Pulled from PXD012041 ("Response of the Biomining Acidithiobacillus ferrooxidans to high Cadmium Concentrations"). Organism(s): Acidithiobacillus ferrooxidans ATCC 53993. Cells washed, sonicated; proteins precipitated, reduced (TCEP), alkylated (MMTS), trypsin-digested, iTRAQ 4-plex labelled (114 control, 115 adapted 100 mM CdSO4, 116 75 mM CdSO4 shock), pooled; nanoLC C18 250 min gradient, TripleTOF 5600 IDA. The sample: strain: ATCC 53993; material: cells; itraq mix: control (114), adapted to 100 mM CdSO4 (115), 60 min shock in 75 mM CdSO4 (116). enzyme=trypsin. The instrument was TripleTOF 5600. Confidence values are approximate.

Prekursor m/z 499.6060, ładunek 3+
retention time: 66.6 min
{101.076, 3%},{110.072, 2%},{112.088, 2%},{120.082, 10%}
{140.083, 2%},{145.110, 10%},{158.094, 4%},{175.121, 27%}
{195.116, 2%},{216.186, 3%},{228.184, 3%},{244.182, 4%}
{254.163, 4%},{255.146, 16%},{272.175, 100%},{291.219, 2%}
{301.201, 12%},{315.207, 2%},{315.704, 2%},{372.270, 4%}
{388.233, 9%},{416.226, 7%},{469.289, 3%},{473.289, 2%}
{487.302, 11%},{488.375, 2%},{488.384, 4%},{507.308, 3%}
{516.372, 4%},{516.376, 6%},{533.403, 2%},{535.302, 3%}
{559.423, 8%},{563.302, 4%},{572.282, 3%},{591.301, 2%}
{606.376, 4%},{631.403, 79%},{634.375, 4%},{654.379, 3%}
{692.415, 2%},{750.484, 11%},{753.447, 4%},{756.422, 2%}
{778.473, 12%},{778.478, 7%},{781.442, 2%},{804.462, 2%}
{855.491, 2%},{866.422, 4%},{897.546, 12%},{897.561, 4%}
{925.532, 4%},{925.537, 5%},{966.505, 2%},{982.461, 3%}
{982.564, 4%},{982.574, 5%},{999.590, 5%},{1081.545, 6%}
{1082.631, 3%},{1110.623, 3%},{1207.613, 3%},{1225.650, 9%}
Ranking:
1. [iTRAQ4plex]-VK[iTRAQ4plex]DFFGQDPR (99%)
Mods: an iTRAQ 4-plex tag on the N-terminus and an iTRAQ 4-plex tag on K2
Molecular formula: C63[13C]6H105N17[15N]2O18
Intensity explained: 68%
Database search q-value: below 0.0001
Source protein: Chaperone protein DnaK (dnaK, B5ENA3)
Residues: 353-362
Protein's organism: Acidithiobacillus ferrooxidans
Residues the ladder does not order: none
Interpreted peaks: 175.121 (y1 +R) | 272.175 (y2 +P) | 572.282 (y5 +GQD) | 866.422 (y7 +FF) | 244.182 (b1 +[iTRAQ4plex]-V) | 516.376 (b2 +K[iTRAQ4plex]) | 631.403 (b3 +D) | 778.473 (b4 +F) | 925.537 (b5 +F) | 982.564 (b6 +G) | 1110.623 (b7 +Q) | 1225.650 (b8 +D) | 158.094 (y1-NH3) | 254.163 (y2-H2O) | 255.146 (y2-NH3) | 216.186 (a1) | 488.384 (a2) | 897.546 (a5) | 1082.631 (a7) | 388.233 (internal-K[iTRAQ4plex]D) | 535.302 (internal-K[iTRAQ4plex]DF) | 112.088 (immonium R-NH3) | 120.082 (immonium F) | 145.110 (cleaved tag)